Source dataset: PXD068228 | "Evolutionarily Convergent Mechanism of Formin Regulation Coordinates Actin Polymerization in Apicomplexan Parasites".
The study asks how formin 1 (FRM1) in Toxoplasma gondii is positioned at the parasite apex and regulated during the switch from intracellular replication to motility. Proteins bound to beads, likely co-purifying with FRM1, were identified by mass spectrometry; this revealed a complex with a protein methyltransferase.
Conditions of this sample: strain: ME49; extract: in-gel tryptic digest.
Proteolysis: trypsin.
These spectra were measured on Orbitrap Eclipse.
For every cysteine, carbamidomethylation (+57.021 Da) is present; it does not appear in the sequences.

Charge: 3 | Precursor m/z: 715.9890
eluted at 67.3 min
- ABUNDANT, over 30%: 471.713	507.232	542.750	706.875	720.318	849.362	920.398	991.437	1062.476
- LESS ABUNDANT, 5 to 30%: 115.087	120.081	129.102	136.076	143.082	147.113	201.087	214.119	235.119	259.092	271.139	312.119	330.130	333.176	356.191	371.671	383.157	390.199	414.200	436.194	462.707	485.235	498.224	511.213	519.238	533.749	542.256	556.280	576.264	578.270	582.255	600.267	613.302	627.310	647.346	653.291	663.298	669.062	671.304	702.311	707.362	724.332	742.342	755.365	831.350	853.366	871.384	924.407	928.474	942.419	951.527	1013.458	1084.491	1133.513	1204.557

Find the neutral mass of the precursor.
With 1.00728 as the proton mass, (m/z − 1.00728) × 3 = 2144.945 Da.

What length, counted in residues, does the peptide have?
24 residues in total.

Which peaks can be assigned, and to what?
y8 = 720.318 | y10 = 920.398 | y11 = 991.437 | y9 = 849.362 | y12 = 1062.476 | y4 = 390.199 | y6 = 576.264 | y7 = 663.298 | b9 = 871.384 | y13 = 1133.513 | b10 = 942.419 | y9-18 = 831.350 | b3-18 = 312.119 | int(EA) = 201.087 | int(AA) = 143.082 | b8 = 742.342 | int(AAA) = 214.119 | b11 = 1013.458 | b4-18 = 383.157 | b9-18 = 853.366 | b12 = 1084.491 | b7 = 671.304 | b6-18 = 582.255 | b2 = 259.092 | b5-18 = 511.213 | b10-18 = 924.407 | b3 = 330.130 | b7-18 = 653.291 | y5 = 519.238 | y8-18 = 702.311 | b6 = 600.267 | b8-18 = 724.332 | int(AA-28) = 115.087 | y14 = 1204.557 | y1 = 147.113 | int(AAQ) = 271.139 | y1-18 = 129.102 | y3 = 333.176

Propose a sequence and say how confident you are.
EEAAQAAAEAAAAAAEGSGEGGEK
Assignment confidence: confident, 99%
Not ruled out: n/a

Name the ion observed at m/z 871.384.
At m/z 871.384 the ion is b9, which denotes the first 9 residues (EEAAQAAAE), charge 1+.

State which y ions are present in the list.
y1, y3, y4, y5, y6, y7, y8, y9, y10, y11, y12, y13 and y14.